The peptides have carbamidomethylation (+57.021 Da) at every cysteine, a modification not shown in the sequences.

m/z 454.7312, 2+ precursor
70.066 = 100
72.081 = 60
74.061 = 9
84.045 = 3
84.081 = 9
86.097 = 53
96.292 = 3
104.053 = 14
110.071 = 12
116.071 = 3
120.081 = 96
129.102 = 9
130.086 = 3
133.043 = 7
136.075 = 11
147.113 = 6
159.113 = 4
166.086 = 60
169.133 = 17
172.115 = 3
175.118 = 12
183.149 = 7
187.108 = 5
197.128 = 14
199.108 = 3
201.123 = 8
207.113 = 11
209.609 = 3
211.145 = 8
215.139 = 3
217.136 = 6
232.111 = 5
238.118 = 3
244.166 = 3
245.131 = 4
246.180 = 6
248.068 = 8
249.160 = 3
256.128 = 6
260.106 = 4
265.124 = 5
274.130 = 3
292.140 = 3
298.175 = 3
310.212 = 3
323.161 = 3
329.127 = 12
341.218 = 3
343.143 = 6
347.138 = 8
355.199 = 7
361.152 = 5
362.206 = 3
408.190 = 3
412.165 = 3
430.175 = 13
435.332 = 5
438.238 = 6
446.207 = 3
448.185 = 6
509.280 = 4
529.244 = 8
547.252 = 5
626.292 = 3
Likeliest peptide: VSCVTPVF (98%)
Elemental formula: C41H65N9O12S | Monoisotopic mass: 907.4473 Da | Mass error: +0.6 ppm | Intensity explained: 63% | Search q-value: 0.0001 | Precursor neutral mass: 907.448 Da | Residues whose order the peaks leave open: V1-S2, P6-V7
Fragment matches:
166.086	y1
362.206	y3
187.108	b2
347.138	b3
446.207	b4
547.252	b5
329.127	b3-H2O
529.244	b5-H2O
626.292	b6-H2O
159.113	a2
169.133	internal PV-CO
197.128	internal PV
199.108	internal TP
201.123	internal VT
232.111	internal CV-CO
248.068	internal SC
260.106	internal CV
298.175	internal VTP
343.143	internal CVT-H2O
361.152	internal CVT
448.185	internal SCVT
70.066	imm P
72.081	imm V
74.061	imm T
120.081	imm F
133.043	imm C(cam)

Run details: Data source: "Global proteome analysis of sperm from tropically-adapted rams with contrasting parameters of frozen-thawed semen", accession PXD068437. Organism of origin: Ovis aries. The sample: strain: hair sheep. Protease: trypsin. Instrument used: Q Exactive Plus.